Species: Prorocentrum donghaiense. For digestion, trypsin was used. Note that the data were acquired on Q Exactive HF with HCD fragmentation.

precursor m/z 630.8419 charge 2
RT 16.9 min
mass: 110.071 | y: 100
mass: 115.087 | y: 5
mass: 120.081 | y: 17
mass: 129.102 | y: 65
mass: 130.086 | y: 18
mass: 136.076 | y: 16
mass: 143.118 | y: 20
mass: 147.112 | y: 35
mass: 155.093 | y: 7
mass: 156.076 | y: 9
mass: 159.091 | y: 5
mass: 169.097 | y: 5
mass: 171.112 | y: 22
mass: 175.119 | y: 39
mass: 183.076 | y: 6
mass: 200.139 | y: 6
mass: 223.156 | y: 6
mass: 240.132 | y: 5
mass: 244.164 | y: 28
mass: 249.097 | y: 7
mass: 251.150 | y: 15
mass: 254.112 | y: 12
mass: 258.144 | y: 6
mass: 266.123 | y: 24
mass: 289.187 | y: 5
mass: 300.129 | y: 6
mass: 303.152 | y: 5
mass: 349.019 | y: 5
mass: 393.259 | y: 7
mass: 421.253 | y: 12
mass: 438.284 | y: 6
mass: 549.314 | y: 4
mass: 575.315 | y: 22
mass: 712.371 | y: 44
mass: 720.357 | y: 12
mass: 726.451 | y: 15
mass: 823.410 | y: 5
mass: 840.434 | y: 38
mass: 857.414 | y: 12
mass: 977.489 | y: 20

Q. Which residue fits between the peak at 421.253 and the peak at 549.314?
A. The observed gap, 128.061, agrees with the residue mass of glutamine (Q), 128.059.

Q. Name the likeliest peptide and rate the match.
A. GILHQHGITER
Conf.: high, 99%

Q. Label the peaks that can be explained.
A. H immonium 110.071; a2+ 143.118; b2+ 171.112; y1+ 175.119; int LH-CO 223.156; int LH 251.150; int HQ 266.123; a4+ 393.259; b4+ 421.253; b5+ 549.314; y5+ 575.315; y6+ 712.371; y7-NH3+ 823.410; y7+ 840.434; y8+ 977.489

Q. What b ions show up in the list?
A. b2, b4 and b5.

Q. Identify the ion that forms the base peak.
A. Peak at m/z 110.071, assigned H immonium: the immonium ion of histidine.

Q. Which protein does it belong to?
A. CBM20 domain-containing protein (PCOR1329_LOCUS53555, A0ABN9V0V2, Prorocentrum cordatum), residues 757 to 767.